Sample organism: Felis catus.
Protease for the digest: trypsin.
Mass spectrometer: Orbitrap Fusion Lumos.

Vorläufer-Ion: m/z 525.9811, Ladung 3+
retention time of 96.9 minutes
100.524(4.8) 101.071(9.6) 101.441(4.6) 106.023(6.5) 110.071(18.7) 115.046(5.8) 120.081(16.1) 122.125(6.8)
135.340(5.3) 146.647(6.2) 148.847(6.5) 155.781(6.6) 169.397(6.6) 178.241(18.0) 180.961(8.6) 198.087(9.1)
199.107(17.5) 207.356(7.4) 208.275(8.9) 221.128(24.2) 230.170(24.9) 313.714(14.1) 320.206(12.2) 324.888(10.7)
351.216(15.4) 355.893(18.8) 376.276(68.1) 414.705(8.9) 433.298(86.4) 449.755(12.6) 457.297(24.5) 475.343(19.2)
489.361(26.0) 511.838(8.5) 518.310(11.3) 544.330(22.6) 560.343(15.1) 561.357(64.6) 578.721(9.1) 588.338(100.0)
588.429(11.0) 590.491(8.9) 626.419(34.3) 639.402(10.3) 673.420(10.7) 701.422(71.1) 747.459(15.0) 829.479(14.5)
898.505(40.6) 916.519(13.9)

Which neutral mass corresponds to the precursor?
1574.921 Da, the result of (m/z minus 1.00728) times 3.

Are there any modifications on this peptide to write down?
Yes, modified as follows: a TMT 6/10/11-plex tag on the N-terminus and a TMT 6/10/11-plex tag on K11.

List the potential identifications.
{"[+229.1629]-VAGMLQSVQGK[+229.1629]": 0.99}

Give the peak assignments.
y1 at 376.276, y2 at 433.298, y3 at 561.357, y5 at 747.459, b3 at 457.297, b4 at 588.338, b5 at 701.422, b6 at 829.479, b7 at 916.519, y3-NH3 at 544.330, b7-H2O at 898.505, a4 at 560.343, imm Q at 101.071, cleaved tag at 230.170